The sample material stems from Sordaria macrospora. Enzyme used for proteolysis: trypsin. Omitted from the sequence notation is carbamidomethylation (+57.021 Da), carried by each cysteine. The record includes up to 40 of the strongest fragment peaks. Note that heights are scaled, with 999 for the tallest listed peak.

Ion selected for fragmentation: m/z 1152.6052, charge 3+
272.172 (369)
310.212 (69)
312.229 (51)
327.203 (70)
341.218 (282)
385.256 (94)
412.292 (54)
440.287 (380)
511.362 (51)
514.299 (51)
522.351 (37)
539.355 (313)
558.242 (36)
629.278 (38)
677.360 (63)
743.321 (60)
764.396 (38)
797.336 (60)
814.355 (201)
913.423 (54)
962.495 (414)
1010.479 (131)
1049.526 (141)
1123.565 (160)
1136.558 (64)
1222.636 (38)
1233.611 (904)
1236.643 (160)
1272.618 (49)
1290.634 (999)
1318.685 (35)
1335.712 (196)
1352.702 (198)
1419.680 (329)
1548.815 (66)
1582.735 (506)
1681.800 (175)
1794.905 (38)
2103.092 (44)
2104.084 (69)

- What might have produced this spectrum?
  VQLVVPETTEANAPVLLVYEGPSSPTSYEIPR
Est. probability: 99%

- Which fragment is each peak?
  272.172 y2; 310.212 int(PVL); 312.229 int(LVV); 341.218 b3; 385.256 y3; 412.292 a4; 440.287 b4; 511.362 a5; 514.299 y4; 539.355 b5; 558.242 int(PETTE); 629.278 int(PETTEA); 677.360 y5; 764.396 y6; 962.495 y8; 1049.526 y9; 1136.558 y10; 1233.611 y11; 1272.618 y12-H2O; 1290.634 y12; 1352.702 b13; 1419.680 y13; 1548.815 b15; 1582.735 y14; 1681.800 y15; 1794.905 y16; 2104.084 y19